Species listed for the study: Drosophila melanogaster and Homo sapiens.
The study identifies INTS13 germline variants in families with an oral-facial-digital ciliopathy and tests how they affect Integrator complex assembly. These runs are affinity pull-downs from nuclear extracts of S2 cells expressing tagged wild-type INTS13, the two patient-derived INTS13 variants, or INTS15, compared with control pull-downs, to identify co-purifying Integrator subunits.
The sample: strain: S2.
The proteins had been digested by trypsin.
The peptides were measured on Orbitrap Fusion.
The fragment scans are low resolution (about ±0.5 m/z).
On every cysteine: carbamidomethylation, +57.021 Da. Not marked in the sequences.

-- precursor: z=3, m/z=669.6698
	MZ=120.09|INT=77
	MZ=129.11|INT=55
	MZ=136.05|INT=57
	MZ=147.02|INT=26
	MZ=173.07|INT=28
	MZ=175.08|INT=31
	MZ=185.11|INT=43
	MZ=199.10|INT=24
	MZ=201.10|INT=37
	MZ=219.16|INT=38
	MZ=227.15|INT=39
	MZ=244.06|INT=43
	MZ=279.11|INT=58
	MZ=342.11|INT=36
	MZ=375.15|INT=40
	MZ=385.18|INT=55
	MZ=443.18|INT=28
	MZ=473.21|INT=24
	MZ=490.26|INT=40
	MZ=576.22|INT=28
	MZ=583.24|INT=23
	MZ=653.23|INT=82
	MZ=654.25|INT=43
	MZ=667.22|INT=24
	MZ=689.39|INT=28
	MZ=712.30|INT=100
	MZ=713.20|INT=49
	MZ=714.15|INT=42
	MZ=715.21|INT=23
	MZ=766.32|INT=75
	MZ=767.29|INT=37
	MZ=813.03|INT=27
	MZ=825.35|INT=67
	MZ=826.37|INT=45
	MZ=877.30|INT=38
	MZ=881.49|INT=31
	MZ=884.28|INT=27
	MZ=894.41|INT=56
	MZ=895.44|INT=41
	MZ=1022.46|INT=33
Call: RLDPTELCQQLYDSIR
Conf.: confident
Alternatives: -
Mods: only the fixed ones | Formula: C85H139N25O29S | Precursor error: -0.8 ppm | Share of listed intensity explained: 56% | Backbone bonds with an ion: 11 of 15 | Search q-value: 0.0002 | Residues whose order the peaks leave open: R1-D3, P4-T5, S14-I15
Peak annotations:
	MZ=120.09|INT=77 ?
	MZ=129.11|INT=55 a1
	MZ=136.05|INT=57 imm. Y
	MZ=147.02|INT=26 ?
	MZ=173.07|INT=28 ?
	MZ=175.08|INT=31 y1
	MZ=185.11|INT=43 ?
	MZ=199.10|INT=24 ?
	MZ=201.10|INT=37 ?
	MZ=219.16|INT=38 ?
	MZ=227.15|INT=39 ?
	MZ=244.06|INT=43 ?
	MZ=279.11|INT=58 ?
	MZ=342.11|INT=36 ?
	MZ=375.15|INT=40 y3
	MZ=385.18|INT=55 b3
	MZ=443.18|INT=28 ?
	MZ=473.21|INT=24 y4-NH3
	MZ=490.26|INT=40 y4
	MZ=576.22|INT=28 ?
	MZ=583.24|INT=23 b5
	MZ=653.23|INT=82 y5
	MZ=654.25|INT=43 y5+i
	MZ=667.22|INT=24 ?
	MZ=689.39|INT=28 ?
	MZ=712.30|INT=100 b6
	MZ=713.20|INT=49 b6+i
	MZ=714.15|INT=42 ?
	MZ=715.21|INT=23 ?
	MZ=766.32|INT=75 y6
	MZ=767.29|INT=37 y6+i
	MZ=813.03|INT=27 ?
	MZ=825.35|INT=67 b7
	MZ=826.37|INT=45 b7+i
	MZ=877.30|INT=38 ?
	MZ=881.49|INT=31 ?
	MZ=884.28|INT=27 ?
	MZ=894.41|INT=56 y7
	MZ=895.44|INT=41 y7+i
	MZ=1022.46|INT=33 y8